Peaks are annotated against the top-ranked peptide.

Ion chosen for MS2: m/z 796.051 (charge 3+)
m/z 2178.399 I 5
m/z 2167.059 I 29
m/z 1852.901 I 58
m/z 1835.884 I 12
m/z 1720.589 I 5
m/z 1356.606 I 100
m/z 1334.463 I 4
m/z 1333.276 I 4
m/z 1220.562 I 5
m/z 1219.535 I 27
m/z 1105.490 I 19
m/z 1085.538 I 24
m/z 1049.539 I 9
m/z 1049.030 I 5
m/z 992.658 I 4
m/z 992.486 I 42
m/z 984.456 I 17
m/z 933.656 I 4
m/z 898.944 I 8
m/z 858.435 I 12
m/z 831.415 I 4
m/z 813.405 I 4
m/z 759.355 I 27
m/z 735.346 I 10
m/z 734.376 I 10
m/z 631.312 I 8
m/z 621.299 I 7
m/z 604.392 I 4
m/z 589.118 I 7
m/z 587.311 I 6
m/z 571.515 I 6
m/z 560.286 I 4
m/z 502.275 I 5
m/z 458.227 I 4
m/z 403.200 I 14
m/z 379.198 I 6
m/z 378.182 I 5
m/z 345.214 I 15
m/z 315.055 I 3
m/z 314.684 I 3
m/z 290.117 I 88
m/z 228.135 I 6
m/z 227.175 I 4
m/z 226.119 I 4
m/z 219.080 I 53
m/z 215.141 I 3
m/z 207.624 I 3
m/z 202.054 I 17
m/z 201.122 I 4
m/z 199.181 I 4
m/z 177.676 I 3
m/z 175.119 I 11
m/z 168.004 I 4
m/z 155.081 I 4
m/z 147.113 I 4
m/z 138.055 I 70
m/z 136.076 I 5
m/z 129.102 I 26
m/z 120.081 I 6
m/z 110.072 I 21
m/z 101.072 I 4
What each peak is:
ion	m/z
y1 +R	175.119
y4 +QQA	502.275
y5 +E	631.312
y9	1105.490
y10 +N	1219.535
y11 +H	1356.606
y12++ +I	735.346
y14++ +GV	813.405
y17 +GGI	1852.901
y18++ +M	992.486
y19++ +L	1049.030
b2 +AM(ox)	219.080
b3 +A	290.117
b4 +L	403.200
y17-NH3	1835.884
b2-CH4SO	155.081
b3-CH4SO	226.119
TV internal	201.122
GGI internal	228.135
TVEQ internal	458.227
imm. Q	101.072
imm. H	110.072
y19++ iso1	1049.539
Candidate sequences: {"AM(ox)ALMGGIGVIHNNC(cam)TVEQQAR": 0.99}
PTMs: oxidation on M2 and carbamidomethylation on C15 | Chemical formula: C97H164N32O32S3 | Bonds covered: 12 of 21 | Observed mass: 2385.131 Da | Residues whose order the peaks leave open: A1-M2, G6-I8, G9-V10, N14-V17, Q19-A21

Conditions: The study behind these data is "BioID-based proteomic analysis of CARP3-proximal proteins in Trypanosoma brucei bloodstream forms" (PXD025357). Species: Trypanosoma brucei. Conditions of this sample: material: cells; time: bloodstream form. Digestion of the proteins employed trypsin. Data acquired on Q Exactive. Note that fragments of known charge are reported as if singly charged.